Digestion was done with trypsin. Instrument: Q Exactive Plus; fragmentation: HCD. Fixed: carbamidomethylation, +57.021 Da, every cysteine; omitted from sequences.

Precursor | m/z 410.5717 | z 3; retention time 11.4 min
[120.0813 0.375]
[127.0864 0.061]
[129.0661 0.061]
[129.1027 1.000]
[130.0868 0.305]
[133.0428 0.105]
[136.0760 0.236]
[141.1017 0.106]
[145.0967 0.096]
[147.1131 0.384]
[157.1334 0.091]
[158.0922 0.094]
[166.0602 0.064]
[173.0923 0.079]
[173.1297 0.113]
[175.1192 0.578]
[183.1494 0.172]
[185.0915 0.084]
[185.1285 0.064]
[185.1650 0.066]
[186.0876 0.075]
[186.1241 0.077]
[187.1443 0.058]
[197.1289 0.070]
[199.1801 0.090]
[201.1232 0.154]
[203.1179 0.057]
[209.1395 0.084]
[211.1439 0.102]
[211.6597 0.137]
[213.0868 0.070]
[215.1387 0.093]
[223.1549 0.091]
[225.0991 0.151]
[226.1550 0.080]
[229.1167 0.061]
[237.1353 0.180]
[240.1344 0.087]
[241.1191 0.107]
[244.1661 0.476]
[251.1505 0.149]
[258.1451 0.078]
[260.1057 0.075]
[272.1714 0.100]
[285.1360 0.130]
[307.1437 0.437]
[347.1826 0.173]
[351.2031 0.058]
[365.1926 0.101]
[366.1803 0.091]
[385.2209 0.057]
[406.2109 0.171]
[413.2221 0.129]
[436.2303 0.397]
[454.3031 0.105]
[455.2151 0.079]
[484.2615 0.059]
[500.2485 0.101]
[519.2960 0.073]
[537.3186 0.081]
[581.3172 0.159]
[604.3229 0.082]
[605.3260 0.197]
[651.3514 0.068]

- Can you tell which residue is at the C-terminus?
  Lysine (K).

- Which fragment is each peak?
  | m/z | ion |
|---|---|
| 147.1131 | y1 |
| 244.1661 | y2 |
| 454.3031 | y4 |
| 237.1353 | b2 |
| 365.1926 | b3 |
| 436.2303 | b4 |
| 604.3229 | b6 |
| 129.1027 | y1-H2O |
| 130.0868 | y1-NH3 |
| 226.1550 | y2-H2O |
| 347.1826 | b3-H2O |
| 209.1395 | a2 |
| 240.1344 | internal APA |

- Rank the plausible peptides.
  * HVQAPAATPLPK: near certain

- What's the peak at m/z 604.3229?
  Peak at m/z 604.3229, assigned b6: the first 6 residues (HVQAPA), charge 1+.

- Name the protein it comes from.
  Pleckstrin homology domain-containing family G member 2 (PLEKHG2, Q9H7P9), residues 946 to 957.

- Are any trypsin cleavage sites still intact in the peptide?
  There are none.

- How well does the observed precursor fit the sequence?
  The deviation from the calculated m/z of 410.5715 is +0.4 ppm.